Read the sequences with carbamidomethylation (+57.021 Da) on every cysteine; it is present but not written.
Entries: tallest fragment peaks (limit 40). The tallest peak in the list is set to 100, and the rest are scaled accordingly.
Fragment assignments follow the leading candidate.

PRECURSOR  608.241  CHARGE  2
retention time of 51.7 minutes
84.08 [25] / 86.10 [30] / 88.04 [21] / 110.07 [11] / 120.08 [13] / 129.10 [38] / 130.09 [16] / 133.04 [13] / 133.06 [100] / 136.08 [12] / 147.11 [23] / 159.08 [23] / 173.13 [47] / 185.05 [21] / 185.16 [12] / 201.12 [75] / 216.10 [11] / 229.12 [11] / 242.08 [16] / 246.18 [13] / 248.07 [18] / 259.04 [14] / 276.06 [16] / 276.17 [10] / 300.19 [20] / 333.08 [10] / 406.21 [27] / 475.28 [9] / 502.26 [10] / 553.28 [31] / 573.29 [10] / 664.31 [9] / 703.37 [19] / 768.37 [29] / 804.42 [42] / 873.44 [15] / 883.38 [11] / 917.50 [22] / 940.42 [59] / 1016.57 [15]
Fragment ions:
y1 +K 147.11
y2 +V 246.18
y3 +C 406.21
y4 +F 553.28
y6 +SQ 768.37
y8 +GD 940.42
b2 +DC 276.06
b3 +G 333.08
y1-18 129.10
y1-17 130.09
y5-17 664.31
a1 88.04
a2 248.07
imm. K-17 84.08
imm. F 120.08
Peptide matches:
  DCGDSQFCVK, 99%
Modifications: only the fixed ones
Monoisotopic mass: 1214.4696 Da
Intensity explained: 37%
Bond coverage: 7 of 9
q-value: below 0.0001
Protein match: Protein sleepless (MEDL_60215, A0A8S3V218)
Position in protein: 47-56
Measured neutral mass: 1214.467 Da
Residues whose order the peaks leave open: D1-C2, S5-Q6

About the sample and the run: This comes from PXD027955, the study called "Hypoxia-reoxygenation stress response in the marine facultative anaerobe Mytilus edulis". Sample from Mytilus edulis. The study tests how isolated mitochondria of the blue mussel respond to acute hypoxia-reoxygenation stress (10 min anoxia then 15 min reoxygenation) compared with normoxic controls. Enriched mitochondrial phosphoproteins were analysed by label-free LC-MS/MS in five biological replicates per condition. Conditions of this sample: material: digestive gland mitochondria; extract: phosphoprotein enrichment; treatment: hypoxia-reoxygenation (10 min anoxia, 15 min reoxygenation). Digested with trypsin. The instrument was Q Exactive.